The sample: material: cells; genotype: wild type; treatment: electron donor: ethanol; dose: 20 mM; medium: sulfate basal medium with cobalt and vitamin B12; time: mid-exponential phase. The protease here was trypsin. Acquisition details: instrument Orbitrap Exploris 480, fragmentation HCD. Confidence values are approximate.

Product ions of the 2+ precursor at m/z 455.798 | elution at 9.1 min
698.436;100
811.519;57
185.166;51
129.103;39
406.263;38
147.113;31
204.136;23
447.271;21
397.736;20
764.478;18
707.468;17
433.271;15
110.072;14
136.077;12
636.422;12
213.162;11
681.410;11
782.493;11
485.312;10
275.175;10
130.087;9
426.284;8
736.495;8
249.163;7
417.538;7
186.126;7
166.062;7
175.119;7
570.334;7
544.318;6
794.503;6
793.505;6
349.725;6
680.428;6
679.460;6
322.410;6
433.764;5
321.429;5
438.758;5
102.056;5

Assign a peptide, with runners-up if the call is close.
VLGRPLAGK
Est. probability: 0.99

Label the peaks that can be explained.
  129.103 y1-H2O
  130.087 y1-NH3
  147.113 y1
  185.166 a2
  186.126 y2-H2O
  204.136 y2
  213.162 b2
  275.175 y3
  349.725 y7 2+
  406.263 y8 2+
  426.284 b4
  485.312 y5
  636.422 b6
  681.410 y7-NH3
  698.436 y7
  707.468 b7
  764.478 b8
  794.503 y8-NH3
  811.519 y8

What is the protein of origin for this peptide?
Penicillin-binding protein (C3Y92_04585, A0A4P6HHR4, Solidesulfovibrio carbinolicus), residues 674 to 682.